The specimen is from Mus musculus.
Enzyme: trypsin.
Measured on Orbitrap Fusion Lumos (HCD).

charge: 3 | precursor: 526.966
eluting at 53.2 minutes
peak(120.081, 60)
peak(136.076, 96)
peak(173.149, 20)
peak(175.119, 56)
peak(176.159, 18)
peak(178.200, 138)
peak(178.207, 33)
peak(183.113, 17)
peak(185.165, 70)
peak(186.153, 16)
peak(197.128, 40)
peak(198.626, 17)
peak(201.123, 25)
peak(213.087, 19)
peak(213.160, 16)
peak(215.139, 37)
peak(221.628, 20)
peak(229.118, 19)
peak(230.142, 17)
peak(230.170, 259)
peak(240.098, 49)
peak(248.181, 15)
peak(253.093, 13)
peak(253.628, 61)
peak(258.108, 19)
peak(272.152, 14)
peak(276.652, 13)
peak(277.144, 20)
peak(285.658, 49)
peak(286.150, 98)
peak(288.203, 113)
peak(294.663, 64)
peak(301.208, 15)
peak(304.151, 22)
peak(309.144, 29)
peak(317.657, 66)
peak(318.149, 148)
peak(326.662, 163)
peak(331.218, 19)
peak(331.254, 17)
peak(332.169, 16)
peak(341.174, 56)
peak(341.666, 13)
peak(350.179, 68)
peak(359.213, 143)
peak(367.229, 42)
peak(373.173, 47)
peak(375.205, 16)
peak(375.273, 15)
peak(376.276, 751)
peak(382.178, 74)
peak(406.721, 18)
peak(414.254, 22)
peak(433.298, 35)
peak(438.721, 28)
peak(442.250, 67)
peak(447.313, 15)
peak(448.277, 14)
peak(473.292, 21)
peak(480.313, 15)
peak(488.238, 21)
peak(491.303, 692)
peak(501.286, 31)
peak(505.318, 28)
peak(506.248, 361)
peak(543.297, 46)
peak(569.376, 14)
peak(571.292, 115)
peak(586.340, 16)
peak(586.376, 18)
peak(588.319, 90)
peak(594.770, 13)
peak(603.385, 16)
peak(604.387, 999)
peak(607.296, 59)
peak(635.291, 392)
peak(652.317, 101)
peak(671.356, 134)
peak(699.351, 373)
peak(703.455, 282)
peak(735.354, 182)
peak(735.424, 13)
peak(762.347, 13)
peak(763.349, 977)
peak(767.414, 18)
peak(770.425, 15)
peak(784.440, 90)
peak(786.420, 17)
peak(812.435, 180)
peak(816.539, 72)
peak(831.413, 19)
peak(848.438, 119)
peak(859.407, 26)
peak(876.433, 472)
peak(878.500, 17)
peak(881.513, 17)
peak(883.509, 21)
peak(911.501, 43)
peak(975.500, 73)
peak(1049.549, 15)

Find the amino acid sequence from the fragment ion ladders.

The precursor is at m/z 526.966, its charge is 3+, and its neutral mass is 1577.876 Da.

Here is the y series, read from the C-terminus and starting from water plus a proton (19.018):
y1 376.276: +357.258 = K(+229.16)
y2 491.303: +115.027 = D
y3 604.387: +113.084 = L/I
y4 703.455: +99.068 = V
y5 816.539: +113.084 = L/I
Subtracting the last y ion from MH+: 762.34 = a stretch of undetermined residues

b series, read from the N-terminus, beginning at a proton (1.007):
b1 359.213: +358.206 = E with the terminal +229.16
b2 506.248: +147.035 = M(+15.99)
b3 635.291: +129.043 = E
b4 763.349: +128.058 = Q
b5 876.433: +113.084 = L/I
b6 975.500: +99.067 = V
The last b ion falls 585.37 short of MH+ minus water, which corresponds to a stretch of undetermined residues

The spectrum is assigned to (+229.16)-EM(+15.99)EQLVLDK(+229.16), calculated mass 1577.874 Da. Telling L from I takes more than these masses.

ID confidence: 99%
Identified fragments: 185.165 = int LV-CO, 201.123 = int LD-CO, 213.160 = int LV, 229.118 = int LD, 230.170 = whole tag, 240.098 = int EQ-H2O, 258.108 = int EQ, 331.218 = a1, 359.213 = b1, 376.276 = y1, 442.250 = b2-CH4SO, 473.292 = y2-H2O, 488.238 = b2-H2O, 491.303 = y2, 506.248 = b2, 571.292 = b3-CH4SO, 586.376 = y3-H2O, 604.387 = y3, 607.296 = a3, 635.291 = b3, 699.351 = b4-CH4SO, 703.455 = y4, 735.354 = a4, 763.349 = b4, 812.435 = b5-CH4SO, 816.539 = y5, 848.438 = a5, 859.407 = b5-NH3, 876.433 = b5, 911.501 = b6-CH4SO, 975.500 = b6